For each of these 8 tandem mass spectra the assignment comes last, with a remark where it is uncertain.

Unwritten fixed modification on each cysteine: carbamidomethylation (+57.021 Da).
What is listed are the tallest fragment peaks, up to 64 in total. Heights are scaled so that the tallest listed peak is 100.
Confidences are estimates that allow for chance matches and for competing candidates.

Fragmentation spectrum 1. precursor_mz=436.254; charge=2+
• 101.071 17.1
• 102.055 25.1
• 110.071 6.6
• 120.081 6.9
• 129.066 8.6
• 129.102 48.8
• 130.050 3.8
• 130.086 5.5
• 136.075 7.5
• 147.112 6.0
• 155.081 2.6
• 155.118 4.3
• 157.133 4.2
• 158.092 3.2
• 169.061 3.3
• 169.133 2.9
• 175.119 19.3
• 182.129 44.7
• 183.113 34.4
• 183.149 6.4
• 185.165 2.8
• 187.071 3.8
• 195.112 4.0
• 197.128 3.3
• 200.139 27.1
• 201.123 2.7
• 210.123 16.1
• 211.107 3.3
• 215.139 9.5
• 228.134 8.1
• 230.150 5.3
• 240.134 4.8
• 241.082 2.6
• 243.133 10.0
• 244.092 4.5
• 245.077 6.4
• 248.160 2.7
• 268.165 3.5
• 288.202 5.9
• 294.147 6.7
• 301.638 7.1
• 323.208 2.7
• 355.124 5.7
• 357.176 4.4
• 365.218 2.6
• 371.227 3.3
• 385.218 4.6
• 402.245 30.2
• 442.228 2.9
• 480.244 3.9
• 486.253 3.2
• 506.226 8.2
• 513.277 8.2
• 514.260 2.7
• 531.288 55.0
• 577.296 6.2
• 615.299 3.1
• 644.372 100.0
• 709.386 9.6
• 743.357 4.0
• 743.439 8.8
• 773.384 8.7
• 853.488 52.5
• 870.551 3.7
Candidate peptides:
1) QVLENIR 0.50
2) QVLENLR 0.50
The sequence fits with Ile and with Leu.
Fragment ions (first sequence):
| m/z | ion |
|---|---|
| 175.119 | y1 |
| 288.202 | y2 |
| 402.245 | y3 |
| 531.288 | y4 |
| 644.372 | y5 |
| 743.439 | y6 |
| 228.134 | b2 |
| 158.092 | y1-NH3 |
| 385.218 | y3-NH3 |
| 513.277 | y4-H2O |
| 514.260 | y4-NH3 |
| 210.123 | b2-H2O |
| 211.107 | b2-NH3 |
| 323.208 | b3-H2O |
| 101.071 | a1 |
| 200.139 | a2 |
| 215.139 | internal-LE-CO |
| 243.133 | internal-LE |
| 244.092 | internal-EN |
| 357.176 | internal-LEN |
| 102.055 | imm. E |

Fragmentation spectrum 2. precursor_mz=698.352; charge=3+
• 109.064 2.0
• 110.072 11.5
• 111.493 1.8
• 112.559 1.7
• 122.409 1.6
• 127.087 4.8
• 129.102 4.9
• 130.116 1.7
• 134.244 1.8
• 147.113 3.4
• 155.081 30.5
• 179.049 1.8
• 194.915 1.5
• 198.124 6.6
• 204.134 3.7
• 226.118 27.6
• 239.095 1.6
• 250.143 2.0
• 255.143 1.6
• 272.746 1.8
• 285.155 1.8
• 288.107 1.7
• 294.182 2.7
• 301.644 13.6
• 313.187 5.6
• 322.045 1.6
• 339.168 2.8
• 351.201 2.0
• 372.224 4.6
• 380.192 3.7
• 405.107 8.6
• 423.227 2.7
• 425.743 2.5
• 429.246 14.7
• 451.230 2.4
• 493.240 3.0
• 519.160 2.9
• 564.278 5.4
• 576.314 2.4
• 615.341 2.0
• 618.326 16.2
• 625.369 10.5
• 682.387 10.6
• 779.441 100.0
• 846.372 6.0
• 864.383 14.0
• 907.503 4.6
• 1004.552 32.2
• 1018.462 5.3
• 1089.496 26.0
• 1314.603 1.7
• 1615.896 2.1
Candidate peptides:
1) GEGGPAGPP(+15.99)GAPGAPGAPGPVGPAGK 0.35
Fragment ions:
| m/z | ion |
|---|---|
| 147.113 | y1 |
| 204.134 | y2 |
| 372.224 | y4 |
| 429.246 | y5 |
| 625.369 | y7 |
| 313.187 | y7++ |
| 682.387 | y8 |
| 779.441 | y9 |
| 425.743 | y10++ |
| 907.503 | y11 |
| 1004.552 | y12 |
| 615.341 | y15++ |
| 864.383 | b11 |
| 1018.462 | b13 |
| 1089.496 | b14 |
| 1314.603 | b17 |
| 129.102 | y1-H2O |
| 846.372 | b11-H2O |
| 127.087 | internal-GP-CO |
| 155.081 | internal-GP |
| 226.118 | internal-GPA |
| 339.168 | internal-AGPP(+15.99) |
| 351.201 | internal-PGPV |
| 380.192 | internal-PGAPG |
| 451.230 | internal-PGAPGA |
| 493.240 | internal-PAGPP(+15.99)G |

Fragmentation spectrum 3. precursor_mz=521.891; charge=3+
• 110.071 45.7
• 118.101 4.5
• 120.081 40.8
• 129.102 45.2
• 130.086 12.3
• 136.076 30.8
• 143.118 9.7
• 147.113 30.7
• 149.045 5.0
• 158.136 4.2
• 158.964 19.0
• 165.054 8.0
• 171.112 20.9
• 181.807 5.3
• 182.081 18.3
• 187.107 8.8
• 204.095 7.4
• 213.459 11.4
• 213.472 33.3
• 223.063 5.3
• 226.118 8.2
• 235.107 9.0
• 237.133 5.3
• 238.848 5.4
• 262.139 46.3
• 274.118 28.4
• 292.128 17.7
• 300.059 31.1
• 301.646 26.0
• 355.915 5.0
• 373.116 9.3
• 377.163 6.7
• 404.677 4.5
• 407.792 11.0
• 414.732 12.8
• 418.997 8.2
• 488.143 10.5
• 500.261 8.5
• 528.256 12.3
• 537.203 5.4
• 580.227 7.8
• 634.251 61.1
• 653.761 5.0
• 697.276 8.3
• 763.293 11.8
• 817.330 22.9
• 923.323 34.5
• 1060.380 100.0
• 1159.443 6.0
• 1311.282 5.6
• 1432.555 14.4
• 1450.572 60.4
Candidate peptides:
1) LGSFVHCEPCDDK 0.99
Theoretical neutral mass: 1562.6494 Da
Fragment ions:
| m/z | ion |
|---|---|
| 147.113 | y1 |
| 262.139 | y2 |
| 377.163 | y3 |
| 537.203 | y4 |
| 634.251 | y5 |
| 763.293 | y6 |
| 923.323 | y7 |
| 1060.380 | y8 |
| 1159.443 | y9 |
| 580.227 | y9++ |
| 653.761 | y10++ |
| 697.276 | y11++ |
| 1450.572 | y12 |
| 171.112 | b2 |
| 129.102 | y1-H2O |
| 130.086 | y1-NH3 |
| 1432.555 | y12-H2O |
| 143.118 | a2 |
| 235.107 | internal-SF |
| 237.133 | internal-VH |
| 274.118 | internal-GSF-H2O |
| 292.128 | internal-GSF |
| 373.116 | internal-PCD |
| 488.143 | internal-PCDD |
| 110.071 | imm. H |
| 120.081 | imm. F |

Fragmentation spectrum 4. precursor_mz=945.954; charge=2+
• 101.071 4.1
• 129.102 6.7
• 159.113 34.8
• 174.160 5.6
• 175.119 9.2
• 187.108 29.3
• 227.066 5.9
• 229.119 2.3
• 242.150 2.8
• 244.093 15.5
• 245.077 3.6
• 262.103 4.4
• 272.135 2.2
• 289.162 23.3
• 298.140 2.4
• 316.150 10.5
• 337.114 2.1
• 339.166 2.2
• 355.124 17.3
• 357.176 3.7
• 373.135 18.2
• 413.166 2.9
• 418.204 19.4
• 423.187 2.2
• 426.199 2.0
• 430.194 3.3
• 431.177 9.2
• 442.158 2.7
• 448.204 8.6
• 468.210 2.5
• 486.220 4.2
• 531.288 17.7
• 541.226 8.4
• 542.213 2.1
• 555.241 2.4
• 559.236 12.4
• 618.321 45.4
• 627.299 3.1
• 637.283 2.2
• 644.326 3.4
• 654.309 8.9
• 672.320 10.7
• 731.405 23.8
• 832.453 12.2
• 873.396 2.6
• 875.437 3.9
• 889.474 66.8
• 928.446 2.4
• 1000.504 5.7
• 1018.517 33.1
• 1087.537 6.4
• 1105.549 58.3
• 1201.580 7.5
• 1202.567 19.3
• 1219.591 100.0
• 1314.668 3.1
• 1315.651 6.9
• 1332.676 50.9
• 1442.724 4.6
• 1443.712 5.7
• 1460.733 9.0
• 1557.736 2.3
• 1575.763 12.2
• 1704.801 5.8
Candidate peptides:
1) SVEDQLNSEGTLSLENR 0.75
Fragment ions:
| m/z | ion |
|---|---|
| 175.119 | y1 |
| 289.162 | y2 |
| 418.204 | y3 |
| 531.288 | y4 |
| 618.321 | y5 |
| 731.405 | y6 |
| 832.453 | y7 |
| 889.474 | y8 |
| 1018.517 | y9 |
| 1105.549 | y10 |
| 1219.591 | y11 |
| 1332.676 | y12 |
| 1460.733 | y13 |
| 1575.763 | y14 |
| 1704.801 | y15 |
| 187.108 | b2 |
| 316.150 | b3 |
| 431.177 | b4 |
| 559.236 | b5 |
| 672.320 | b6 |
| 873.396 | b8 |
| 272.135 | y2-NH3 |
| 1000.504 | y9-H2O |
| 1087.537 | y10-H2O |
| 1201.580 | y11-H2O |
| 1202.567 | y11-NH3 |
| 1314.668 | y12-H2O |
| 1315.651 | y12-NH3 |
| 1442.724 | y13-H2O |
| 1443.712 | y13-NH3 |
| 298.140 | b3-H2O |
| 413.166 | b4-H2O |
| 541.226 | b5-H2O |
| 542.213 | b5-NH3 |
| 654.309 | b6-H2O |
| 159.113 | a2 |
| 644.326 | a6 |
| 227.066 | internal-ED-H2O |
| 229.119 | internal-VE |
| 242.150 | internal-QL |
| 244.093 | internal-DQ |
| 245.077 | internal-ED |
| 355.124 | internal-EDQ-H2O |
| 357.176 | internal-DQL |
| 373.135 | internal-EDQ |
| 486.220 | internal-EDQL |
| 101.071 | imm. Q |

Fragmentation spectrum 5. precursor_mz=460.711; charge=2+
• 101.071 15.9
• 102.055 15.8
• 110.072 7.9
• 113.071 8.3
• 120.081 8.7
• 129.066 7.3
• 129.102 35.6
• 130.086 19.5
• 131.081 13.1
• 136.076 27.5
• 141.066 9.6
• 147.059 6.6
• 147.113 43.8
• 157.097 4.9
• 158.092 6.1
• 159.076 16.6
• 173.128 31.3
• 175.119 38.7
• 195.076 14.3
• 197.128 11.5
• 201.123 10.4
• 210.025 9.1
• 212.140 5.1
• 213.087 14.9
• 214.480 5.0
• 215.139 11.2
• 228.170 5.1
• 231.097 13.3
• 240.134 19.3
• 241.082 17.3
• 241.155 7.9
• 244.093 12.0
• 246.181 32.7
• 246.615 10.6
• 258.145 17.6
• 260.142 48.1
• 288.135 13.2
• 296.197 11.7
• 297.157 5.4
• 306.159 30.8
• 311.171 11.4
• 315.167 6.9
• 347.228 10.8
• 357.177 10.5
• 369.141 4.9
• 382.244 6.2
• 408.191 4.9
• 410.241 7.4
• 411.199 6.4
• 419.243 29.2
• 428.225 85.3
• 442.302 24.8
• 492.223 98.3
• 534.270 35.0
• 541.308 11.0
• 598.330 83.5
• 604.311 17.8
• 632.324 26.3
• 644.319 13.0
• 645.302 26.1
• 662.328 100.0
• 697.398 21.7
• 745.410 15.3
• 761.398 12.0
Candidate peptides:
1) EEQDLMR 0.85
2) EEQVEMR 0.10
More than one sequence is compatible with the scan.
Theoretical neutral mass: 919.4069 Da
Fragment ions (first sequence):
| m/z | ion |
|---|---|
| 175.119 | y1 |
| 306.159 | y2 |
| 419.243 | y3 |
| 534.270 | y4 |
| 662.328 | y5 |
| 158.092 | y1-NH3 |
| 644.319 | y5-H2O |
| 645.302 | y5-NH3 |
| 241.082 | b2-H2O |
| 369.141 | b3-H2O |
| 102.055 | a1 |
| 231.097 | a2 |
| 357.177 | internal-QDL |
| 101.071 | imm. Q |

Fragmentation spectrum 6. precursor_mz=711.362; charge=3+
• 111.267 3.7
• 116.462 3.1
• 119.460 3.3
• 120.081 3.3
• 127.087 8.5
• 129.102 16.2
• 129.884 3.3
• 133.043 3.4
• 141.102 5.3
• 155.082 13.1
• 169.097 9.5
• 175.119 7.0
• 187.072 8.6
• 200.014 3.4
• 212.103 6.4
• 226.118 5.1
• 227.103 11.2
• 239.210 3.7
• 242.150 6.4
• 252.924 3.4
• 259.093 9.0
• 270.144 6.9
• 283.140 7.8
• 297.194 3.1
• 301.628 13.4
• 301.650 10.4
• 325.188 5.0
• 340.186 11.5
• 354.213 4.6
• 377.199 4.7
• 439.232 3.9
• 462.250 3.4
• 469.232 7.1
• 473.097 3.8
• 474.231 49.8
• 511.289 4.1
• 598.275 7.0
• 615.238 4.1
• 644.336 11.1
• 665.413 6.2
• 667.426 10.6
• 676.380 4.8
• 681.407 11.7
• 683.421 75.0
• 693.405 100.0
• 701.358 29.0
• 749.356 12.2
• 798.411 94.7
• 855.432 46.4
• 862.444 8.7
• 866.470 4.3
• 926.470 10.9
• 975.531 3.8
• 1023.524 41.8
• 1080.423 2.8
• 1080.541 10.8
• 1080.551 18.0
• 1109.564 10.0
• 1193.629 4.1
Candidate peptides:
1) GEP(+15.99)GVAGLNGALGPAGPGGIP(+15.99)GER 0.35
Fragment ions:
| m/z | ion |
|---|---|
| 175.119 | y1 |
| 474.231 | y4 |
| 644.336 | y6 |
| 701.358 | y7 |
| 798.411 | y8 |
| 855.432 | y9 |
| 926.470 | y10 |
| 1023.524 | y11 |
| 1080.541 | y12 |
| 1193.629 | y13 |
| 187.072 | b2 |
| 1109.564 | b13 |
| 127.087 | internal-GP-CO |
| 141.102 | internal-PA-CO |
| 155.082 | internal-GP |
| 169.097 | internal-PA |
| 212.103 | internal-GPG |
| 226.118 | internal-GPA |
| 242.150 | internal-AGL |
| 270.144 | internal-P(+15.99)GV |
| 283.140 | internal-GPAG |
| 325.188 | internal-PGGI |
| 511.289 | internal-P(+15.99)GVAGL |

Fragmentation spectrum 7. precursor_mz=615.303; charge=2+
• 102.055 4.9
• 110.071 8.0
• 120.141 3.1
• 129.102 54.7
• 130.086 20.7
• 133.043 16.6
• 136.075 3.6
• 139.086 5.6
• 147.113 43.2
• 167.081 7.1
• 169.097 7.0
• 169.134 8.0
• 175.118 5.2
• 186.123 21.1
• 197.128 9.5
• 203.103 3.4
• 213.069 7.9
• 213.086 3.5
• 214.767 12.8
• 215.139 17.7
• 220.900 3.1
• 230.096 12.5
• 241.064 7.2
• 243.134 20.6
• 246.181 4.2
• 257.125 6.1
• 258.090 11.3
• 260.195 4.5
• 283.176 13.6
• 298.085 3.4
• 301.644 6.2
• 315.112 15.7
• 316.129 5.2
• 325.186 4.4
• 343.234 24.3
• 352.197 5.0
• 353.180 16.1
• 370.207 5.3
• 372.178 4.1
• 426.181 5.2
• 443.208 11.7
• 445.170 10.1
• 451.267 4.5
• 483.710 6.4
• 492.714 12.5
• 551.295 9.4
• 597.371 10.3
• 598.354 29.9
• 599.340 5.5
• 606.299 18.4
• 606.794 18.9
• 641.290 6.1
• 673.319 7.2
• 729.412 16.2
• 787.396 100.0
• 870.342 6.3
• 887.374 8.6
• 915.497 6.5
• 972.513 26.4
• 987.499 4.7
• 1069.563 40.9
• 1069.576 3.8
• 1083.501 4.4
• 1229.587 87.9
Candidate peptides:
1) CPGKQ(+0.98)WEPVK 0.95
Theoretical neutral mass: 1228.5910 Da
Fragment ions:
| m/z | ion |
|---|---|
| 147.113 | y1 |
| 246.181 | y2 |
| 343.234 | y3 |
| 787.396 | y6 |
| 915.497 | y7 |
| 972.513 | y8 |
| 1069.563 | y9 |
| 258.090 | b2 |
| 315.112 | b3 |
| 443.208 | b4 |
| 887.374 | b7 |
| 492.714 | b8++ |
| 1083.501 | b9 |
| 129.102 | y1-H2O |
| 130.086 | y1-NH3 |
| 426.181 | b4-NH3 |
| 870.342 | b7-NH3 |
| 483.710 | b8-H2O++ |
| 133.043 | a1 |
| 230.096 | a2 |
| 606.299 | prec-H2O++ |
| 606.794 | prec-NH3++ |
| 169.134 | internal-PV-CO |
| 186.123 | internal-GK |
| 197.128 | internal-PV |
| 283.176 | internal-PGK |
| 316.129 | internal-Q(+0.98)W |
| 445.170 | internal-Q(+0.98)WE |
| 102.055 | imm. E |

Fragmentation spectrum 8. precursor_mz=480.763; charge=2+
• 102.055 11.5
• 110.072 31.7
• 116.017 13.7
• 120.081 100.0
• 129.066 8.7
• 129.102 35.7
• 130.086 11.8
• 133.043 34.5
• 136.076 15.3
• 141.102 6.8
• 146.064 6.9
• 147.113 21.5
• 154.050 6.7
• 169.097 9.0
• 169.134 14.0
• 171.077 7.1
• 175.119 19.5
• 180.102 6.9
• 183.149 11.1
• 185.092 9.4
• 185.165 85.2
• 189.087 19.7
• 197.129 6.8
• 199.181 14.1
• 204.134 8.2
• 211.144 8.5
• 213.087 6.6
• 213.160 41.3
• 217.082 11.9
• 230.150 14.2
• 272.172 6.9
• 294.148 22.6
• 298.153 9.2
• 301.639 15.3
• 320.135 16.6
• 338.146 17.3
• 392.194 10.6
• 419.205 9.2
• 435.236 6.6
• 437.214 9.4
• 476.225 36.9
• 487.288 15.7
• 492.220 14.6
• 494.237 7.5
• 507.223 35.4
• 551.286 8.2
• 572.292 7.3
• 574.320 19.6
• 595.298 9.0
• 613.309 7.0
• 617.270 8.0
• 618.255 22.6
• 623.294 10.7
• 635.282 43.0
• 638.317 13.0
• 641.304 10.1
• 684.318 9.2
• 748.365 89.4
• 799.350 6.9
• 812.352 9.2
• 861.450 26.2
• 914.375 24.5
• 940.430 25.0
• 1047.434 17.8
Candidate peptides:
1) VLIQDNMK 0.99
Theoretical neutral mass: 959.5110 Da
Fragment ions:
| m/z | ion |
|---|---|
| 147.113 | y1 |
| 392.194 | y3 |
| 507.223 | y4 |
| 635.282 | y5 |
| 748.365 | y6 |
| 861.450 | y7 |
| 213.160 | b2 |
| 129.102 | y1-H2O |
| 130.086 | y1-NH3 |
| 617.270 | y5-H2O |
| 618.255 | y5-NH3 |
| 185.165 | a2 |

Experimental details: This sample is of Xenopus laevis origin. The study characterises the protein composition of calvaria (frontoparietal) bone from metamorphic Xenopus laevis tadpoles, to compare variation between sister proteins produced by gene duplication. Bone matrix proteins were extracted sequentially with guanidine (E1) and then EDTA (E2) and analysed by shotgun proteomics. The protein sample was treated with trypsin for digestion. Data acquired on Q Exactive HF-X. Fragment m/z values are singly charged equivalents where a charge could be assigned, and as recorded otherwise.